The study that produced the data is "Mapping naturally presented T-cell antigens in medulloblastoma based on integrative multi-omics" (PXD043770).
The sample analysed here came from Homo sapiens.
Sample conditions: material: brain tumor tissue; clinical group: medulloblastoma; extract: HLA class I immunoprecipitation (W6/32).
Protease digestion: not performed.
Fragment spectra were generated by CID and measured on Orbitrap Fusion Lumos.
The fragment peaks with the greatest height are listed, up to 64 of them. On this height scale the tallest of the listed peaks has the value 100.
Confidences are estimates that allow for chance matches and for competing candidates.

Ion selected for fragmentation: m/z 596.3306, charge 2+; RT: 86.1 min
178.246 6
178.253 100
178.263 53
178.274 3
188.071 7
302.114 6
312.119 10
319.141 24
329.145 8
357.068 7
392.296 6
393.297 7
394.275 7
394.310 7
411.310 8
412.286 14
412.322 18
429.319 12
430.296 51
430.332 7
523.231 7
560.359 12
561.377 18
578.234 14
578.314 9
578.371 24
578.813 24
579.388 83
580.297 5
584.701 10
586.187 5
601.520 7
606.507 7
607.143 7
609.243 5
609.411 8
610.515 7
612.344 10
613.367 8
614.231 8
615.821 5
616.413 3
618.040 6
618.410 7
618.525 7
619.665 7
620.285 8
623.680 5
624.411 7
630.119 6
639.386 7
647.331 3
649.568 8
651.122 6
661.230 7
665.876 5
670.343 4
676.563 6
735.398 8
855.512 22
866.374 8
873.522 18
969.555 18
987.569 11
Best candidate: ETLLRFLNW (confidence 90%)
Modifications: none | Chemical formula: C57H86N14O14 | Monoisotopic mass: 1190.6448 Da | Share of listed intensity explained: 14% | Backbone bonds with an ion: 4 of 8 | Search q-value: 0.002 | Protein: Exportin-1 (XPO1, O14980) | Residues the ladder does not order: E1-L4, F6-L7
Peak labels:
302.114 → y2-NH3
319.141 → y2
613.367 → b5
735.398 → y5
855.512 → b7-H2O
873.522 → b7
969.555 → b8-H2O
987.569 → b8